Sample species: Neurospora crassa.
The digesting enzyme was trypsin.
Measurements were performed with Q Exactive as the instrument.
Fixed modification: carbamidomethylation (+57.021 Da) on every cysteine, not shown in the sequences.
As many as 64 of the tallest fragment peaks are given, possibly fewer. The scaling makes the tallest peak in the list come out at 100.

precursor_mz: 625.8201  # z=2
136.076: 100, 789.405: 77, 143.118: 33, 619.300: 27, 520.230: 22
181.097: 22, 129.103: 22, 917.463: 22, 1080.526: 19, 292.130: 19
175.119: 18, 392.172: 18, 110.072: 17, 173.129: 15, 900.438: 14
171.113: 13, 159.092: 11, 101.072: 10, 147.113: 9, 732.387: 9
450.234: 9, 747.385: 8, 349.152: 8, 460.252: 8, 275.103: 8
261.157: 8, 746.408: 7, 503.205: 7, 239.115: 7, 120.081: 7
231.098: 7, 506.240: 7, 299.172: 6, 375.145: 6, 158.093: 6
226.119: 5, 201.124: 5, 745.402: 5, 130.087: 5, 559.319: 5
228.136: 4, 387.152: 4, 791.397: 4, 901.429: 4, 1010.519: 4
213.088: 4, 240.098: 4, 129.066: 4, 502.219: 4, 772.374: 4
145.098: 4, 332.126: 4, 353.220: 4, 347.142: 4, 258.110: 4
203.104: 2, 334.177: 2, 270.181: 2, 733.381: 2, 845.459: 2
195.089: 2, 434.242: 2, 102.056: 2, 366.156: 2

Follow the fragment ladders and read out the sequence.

The neutral mass of the precursor (m/z 625.8201, 2+) is 1249.626 Da.

The y ions, taken from the C-terminus, build up from water plus a proton (19.018):
y1 175.119: +156.101 = R
y3 392.172: +217.053 = maybe C(+57.02) + G; order not shown
y4 520.230: +128.058 = Q
y5 619.300: +99.070 = V
y6 732.387: +113.087 = L/I
y7 789.405: +57.018 = G
y8 917.463: +128.058 = Q
y9 1080.526: +163.063 = Y
From: last y ion; to: whole peptide (MH+); difference: 170.11 = maybe A + V, or G + L/I; order not shown

b series from the N-terminal end, starting value H+ (1.007):
b2 171.113: +170.106 = maybe A + V, or G + L/I; order not shown
b3 334.177: +163.064 = Y

So far the sequence reads <170.106>YQGLVQ<217.053>R, with masses in place of the unread parts. Each L may be isoleucine.

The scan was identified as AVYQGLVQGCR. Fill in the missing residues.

170.106 Da is AV, whose residues add up to 170.106.
217.053 Da is GC(cam), whose residues add up to 217.052.
Whole peptide: calculated 1249.624 Da, measured 1249.626.

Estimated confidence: 0.99
Annotation:
175.119: y1
392.172: y3
520.230: y4
619.300: y5
732.387: y6
789.405: y7
917.463: y8
1080.526: y9
171.113: b2
334.177: b3
158.093: y1-17
375.145: y3-17
502.219: y4-18
503.205: y4-17
772.374: y7-17
900.438: y8-17
143.118: a2
228.136: internal VQ
270.181: internal GLV
292.130: internal YQ
299.172: internal QGL
349.152: internal YQG
101.072: Imm-Q
136.076: Imm-Y